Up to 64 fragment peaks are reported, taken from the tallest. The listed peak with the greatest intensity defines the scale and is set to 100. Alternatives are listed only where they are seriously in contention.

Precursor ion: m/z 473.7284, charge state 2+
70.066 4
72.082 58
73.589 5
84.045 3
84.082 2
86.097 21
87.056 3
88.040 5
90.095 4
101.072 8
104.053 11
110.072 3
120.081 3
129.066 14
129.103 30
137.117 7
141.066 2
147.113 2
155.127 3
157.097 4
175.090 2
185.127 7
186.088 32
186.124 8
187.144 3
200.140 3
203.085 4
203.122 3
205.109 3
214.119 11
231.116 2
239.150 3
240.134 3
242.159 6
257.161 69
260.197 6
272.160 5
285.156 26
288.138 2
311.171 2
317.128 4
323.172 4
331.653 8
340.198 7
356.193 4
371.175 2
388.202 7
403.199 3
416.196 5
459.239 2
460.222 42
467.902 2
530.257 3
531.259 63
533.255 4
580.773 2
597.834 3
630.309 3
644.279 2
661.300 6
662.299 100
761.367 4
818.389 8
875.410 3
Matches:
* AGGVMAGMSR[+10.0083] (prob. 0.99)
Modifications: a heavy SILAC label on R10; Molecular formula: C30[13C]6H65N9[15N]4O12S2; Calculated mass: 945.4400 Da; Explained intensity: 77%; Protein match: Dipeptidase B, isoform A (Dip-B, Q9VFQ9); Protein positions: 269-278; Taxon: Drosophila melanogaster; Neutral mass: 945.442 Da
Assignments: {"y1": 185.127, "y2": 272.160, "y3": 403.199, "y4": 460.222, "y5": 531.259, "y6": 662.299, "y6++": 331.653, "y7": 761.367, "y8": 818.389, "y9": 875.410, "b2": 129.066, "b3": 186.088, "b4": 285.156, "b5": 416.196, "a2": 101.072, "a4": 257.161, "a5": 388.202, "int. GV-CO": 129.103, "int. GV": 157.097, "int. MA-CO": 175.090, "int. MA": 203.085, "int. VM-CO": 203.122, "int. GGV": 214.119, "int. VM": 231.116, "int. GVM": 288.138, "V immonium": 72.082, "M immonium": 104.053}

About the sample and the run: Sample origin: Drosophila melanogaster. S2R+ cells depleted by dsRNA over 6 days, MG132 for 6 h before RIPA lysis; SILAC heavy/light lysates mixed 1:1, in-gel trypsin digestion, C18 StageTips; LC-MS/MS on Q Exactive Plus, MaxQuant quantification. Sample conditions: strain: S2R+; material: cells; silac mix: Hakai knockdown (heavy) vs lacZ control knockdown (light), forward. Proteins were digested with trypsin. Tandem mass spectra were obtained on Q Exactive Plus by means of HCD fragmentation.